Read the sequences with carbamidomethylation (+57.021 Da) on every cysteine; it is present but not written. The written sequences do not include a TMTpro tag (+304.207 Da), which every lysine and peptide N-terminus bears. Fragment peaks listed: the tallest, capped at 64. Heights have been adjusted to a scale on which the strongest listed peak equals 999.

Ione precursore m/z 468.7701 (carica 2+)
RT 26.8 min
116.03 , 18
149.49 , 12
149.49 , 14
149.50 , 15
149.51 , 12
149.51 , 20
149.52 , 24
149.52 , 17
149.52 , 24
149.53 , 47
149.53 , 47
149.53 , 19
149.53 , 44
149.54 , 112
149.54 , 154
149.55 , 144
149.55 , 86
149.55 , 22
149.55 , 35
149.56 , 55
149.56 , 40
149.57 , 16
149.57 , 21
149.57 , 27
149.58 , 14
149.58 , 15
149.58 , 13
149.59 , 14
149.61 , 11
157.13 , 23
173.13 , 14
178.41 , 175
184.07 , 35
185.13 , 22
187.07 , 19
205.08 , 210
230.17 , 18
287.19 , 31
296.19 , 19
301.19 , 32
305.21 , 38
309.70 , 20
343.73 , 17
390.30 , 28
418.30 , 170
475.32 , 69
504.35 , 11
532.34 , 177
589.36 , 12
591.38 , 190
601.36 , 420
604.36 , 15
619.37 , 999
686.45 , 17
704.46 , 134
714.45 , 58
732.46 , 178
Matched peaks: y(2) (205.08) | b(1) (418.30) | b(2) (475.32) | b(3) (532.34) | b(4) (619.37) | b(5) (732.46) | y(1)-H2O (116.03) | y(2)-H2O (187.07) | b(4)-H2O (601.36) | b(5)-H2O (714.45) | a(1) (390.30) | a(3) (504.35) | a(4) (591.38) | a(5) (704.46) | internal-LA-CO (157.13) | internal-LA (185.13) | tag ion (305.21)
Sequence: LGGSLAD, strong
Chemical formula: C34[13C]7H70N8[15N]2O14
Precursor error: +0.8 ppm
From protein: T-complex protein 1 subunit beta (CCT2, P78371)
Position in protein: 205-211
Species: Homo sapiens
Order not shown by the fragments: A6-D7

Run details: The sample comes from Homo sapiens. Sample details: strain: HCT116; material: cell lysate; extract: soluble fraction after 48-58 °C heat gradient; multiplexed treatments: water control, O-acetyl-ADP-ribose, ADP-ribose, nicotinamide, NAD, AMP (1 mM each). Peptides were generated by digestion with trypsin. Which instrument and fragmentation? Orbitrap Fusion Lumos and HCD.